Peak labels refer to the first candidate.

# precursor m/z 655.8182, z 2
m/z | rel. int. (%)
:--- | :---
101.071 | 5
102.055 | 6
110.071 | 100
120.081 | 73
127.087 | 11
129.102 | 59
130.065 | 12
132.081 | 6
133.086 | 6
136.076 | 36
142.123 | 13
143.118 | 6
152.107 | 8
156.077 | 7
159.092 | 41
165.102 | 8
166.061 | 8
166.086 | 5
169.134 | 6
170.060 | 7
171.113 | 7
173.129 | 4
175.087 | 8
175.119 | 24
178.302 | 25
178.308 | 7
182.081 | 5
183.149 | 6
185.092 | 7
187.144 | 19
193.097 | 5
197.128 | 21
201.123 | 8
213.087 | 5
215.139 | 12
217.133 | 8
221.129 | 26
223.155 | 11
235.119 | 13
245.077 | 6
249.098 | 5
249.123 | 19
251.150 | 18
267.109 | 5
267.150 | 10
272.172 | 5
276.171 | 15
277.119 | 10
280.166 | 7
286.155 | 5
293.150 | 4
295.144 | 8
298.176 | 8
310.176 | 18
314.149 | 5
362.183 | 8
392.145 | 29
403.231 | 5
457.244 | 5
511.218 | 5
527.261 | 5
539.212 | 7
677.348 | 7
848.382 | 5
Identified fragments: 120.08 = F immonium, 136.08 = Y immonium, 392.15 = internal FED, 197.13 = b2-H2O, 187.14 = a2, 310.18 = y2, 215.14 = b2, 298.18 = b3-H2O, 539.21 = internal FFED, 102.06 = E immonium, 457.24 = y3, 182.08 = y1, 848.38 = y6, 293.15 = y2-NH3
Sequence: LTTFFEDFKY (medium)

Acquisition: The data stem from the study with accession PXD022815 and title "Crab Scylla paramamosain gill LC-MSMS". Sample species: Scylla paramamosain. Digestion: trypsin. The measurements used Orbitrap Fusion Lumos as the mass spectrometer and HCD for fragmentation.